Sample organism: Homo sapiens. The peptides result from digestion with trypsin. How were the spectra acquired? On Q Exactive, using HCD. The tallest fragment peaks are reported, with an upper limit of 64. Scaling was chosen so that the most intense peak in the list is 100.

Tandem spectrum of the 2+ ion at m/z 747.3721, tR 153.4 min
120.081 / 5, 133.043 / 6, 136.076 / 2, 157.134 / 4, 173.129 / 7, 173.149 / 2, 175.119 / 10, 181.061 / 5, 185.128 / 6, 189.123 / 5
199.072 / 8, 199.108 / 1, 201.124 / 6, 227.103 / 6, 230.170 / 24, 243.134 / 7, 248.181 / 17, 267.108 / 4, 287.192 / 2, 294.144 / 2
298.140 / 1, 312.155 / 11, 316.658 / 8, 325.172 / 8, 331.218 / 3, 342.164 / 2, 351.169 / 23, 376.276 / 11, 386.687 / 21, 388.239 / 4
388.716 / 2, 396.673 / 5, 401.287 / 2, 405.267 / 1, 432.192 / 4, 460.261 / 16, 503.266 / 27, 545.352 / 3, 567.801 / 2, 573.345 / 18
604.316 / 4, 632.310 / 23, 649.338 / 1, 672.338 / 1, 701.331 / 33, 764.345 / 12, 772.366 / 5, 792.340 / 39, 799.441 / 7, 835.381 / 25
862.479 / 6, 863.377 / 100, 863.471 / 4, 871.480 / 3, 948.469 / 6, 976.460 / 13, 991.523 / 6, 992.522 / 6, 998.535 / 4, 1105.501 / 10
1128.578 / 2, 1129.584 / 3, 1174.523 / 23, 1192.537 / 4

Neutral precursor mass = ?
The value is 1492.730 Da, the product of (m/z − 1.00728) and 2.

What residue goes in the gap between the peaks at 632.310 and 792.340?
The gap equals 160.030 and corresponds to cysteine (C) with carbamidomethylation, which has a residue mass of 160.031.

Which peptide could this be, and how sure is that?
(tmt)-GTDEC(cam)AIESIAV
P(correct): 99%
Next best: nothing close

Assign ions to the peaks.
imm(C(cam)): 133.043
y2: 189.123
whole tag: 230.170
b1: 287.192
b2: 388.239
b3: 503.266
a4: 604.316
b4: 632.310
a5: 764.345
b5: 792.340
a6: 835.381
b6: 863.377
a7: 948.469
b7: 976.460
b8: 1105.501
b9-H2O: 1174.523
b9: 1192.537

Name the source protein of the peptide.
Dipeptidyl peptidase 1 (CTSC, P53634), residues 444 to 455.

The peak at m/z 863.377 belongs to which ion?
m/z 863.377 is due to b6, that is, the first 6 residues (GTDECA), charge 1+.